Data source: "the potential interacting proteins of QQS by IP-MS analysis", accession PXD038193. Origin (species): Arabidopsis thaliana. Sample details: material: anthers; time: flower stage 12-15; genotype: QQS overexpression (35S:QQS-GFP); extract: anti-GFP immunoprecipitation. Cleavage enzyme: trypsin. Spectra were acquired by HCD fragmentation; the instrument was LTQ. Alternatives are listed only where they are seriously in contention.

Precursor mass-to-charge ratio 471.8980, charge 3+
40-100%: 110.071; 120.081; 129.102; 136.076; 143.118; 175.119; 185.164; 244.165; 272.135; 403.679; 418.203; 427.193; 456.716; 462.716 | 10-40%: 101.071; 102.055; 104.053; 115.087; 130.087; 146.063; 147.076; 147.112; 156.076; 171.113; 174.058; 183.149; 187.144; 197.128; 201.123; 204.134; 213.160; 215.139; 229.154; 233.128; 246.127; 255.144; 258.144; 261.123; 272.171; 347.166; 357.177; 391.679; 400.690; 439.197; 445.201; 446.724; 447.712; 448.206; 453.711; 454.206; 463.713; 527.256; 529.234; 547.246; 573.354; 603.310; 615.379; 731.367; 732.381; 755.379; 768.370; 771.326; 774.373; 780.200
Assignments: y1 +R (175.119); y3 +GD (347.166); y4 +A (418.203); y5 +E (547.246); y8 +GAV (774.373); b7 (768.370); y2-18 (272.135); y5-18 (529.234); a2 (215.139); internal GAVE (357.177); imm. E (102.055); imm. M (104.053); imm. H (110.071)
Call: LEM(ox)HIGAVEAGDR
Estimated probability: 99%
Formula: C58H96N18O21S
Precursor mass error: +0.3 ppm
Observed mass: 1412.672 Da
Residues whose order the peaks leave open: L1-I5, G6-A7, G11-D12